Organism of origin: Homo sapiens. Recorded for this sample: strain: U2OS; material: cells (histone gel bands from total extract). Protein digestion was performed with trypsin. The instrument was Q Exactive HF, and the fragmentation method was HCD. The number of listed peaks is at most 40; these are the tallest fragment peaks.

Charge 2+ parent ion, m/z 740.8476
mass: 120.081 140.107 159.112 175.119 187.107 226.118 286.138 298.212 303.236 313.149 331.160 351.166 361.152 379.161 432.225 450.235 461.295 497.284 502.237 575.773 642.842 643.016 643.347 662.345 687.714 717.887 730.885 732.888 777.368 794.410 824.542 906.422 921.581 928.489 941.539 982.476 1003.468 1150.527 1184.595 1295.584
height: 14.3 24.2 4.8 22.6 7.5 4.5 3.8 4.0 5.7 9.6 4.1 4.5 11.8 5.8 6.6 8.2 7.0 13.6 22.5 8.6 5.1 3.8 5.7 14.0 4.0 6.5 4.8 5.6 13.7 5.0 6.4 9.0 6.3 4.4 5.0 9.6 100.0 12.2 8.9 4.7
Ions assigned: 120.081: imm F, 159.112: a2, 175.119: y1, 187.107: b2, 226.118: b3-H2O, 313.149: b4-H2O, 331.160: b4, 379.161: internal SGSF, 502.237: y8²⁺, 575.773: y9²⁺, 662.345: y5, 777.368: y6, 906.422: y7, 1003.468: y8, 1150.527: y9
ID: VSGSFPEDSSK[Propionyl]ER
Estimated confidence: 85%
Calculated monoisotopic mass: 1479.6842 Da
Share of listed intensity explained: 59%
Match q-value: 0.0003
Source protein: Syntaxin-7 (STX7, O15400)
Protein positions: 128-140
Protein's organism: Homo sapiens
Order taken from the database: V1-S2, G3-S4, S9-E12